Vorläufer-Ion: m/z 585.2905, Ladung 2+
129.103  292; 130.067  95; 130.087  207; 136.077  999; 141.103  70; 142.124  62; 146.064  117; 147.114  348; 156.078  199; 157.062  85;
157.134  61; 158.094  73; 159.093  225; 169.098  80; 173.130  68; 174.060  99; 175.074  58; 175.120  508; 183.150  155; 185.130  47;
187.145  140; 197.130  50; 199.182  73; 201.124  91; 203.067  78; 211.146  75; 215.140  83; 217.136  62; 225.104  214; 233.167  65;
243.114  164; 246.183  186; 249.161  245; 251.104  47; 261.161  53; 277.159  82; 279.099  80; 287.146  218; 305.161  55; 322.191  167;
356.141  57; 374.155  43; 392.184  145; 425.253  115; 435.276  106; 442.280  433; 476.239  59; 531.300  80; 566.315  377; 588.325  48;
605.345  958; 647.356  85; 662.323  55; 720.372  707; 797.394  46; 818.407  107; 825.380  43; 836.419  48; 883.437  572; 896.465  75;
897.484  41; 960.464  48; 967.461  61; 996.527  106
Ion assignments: 175.120 y1, 442.280 y4, 605.345 y5, 720.372 y6, 883.437 y7, 996.527 y8, 174.060 b1, 287.146 b2, 158.094 y1-NH3, 425.253 y4-NH3, 146.064 a1, 141.103 int(PA-CO), 169.098 int(PA), 251.104 int(YD-CO), 279.099 int(YD), 392.184 int(LYD), 136.077 imm. Y
Candidate peptides:
1) [Acetyl]-MLYDYPAVR (0.99)
Molecular formula: C54H80N12O15S
Error: +6.6 ppm
Explained intensity: 51%
Neutral mass: 1168.566 Da
Order not fixed by the main ion series: P6-V8

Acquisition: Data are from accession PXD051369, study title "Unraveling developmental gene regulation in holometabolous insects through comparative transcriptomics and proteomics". Sample source (organism): Bombyx mori. The digesting enzyme was trypsin. The instrument in this experiment was Orbitrap Exploris 480; ions were fragmented by HCD.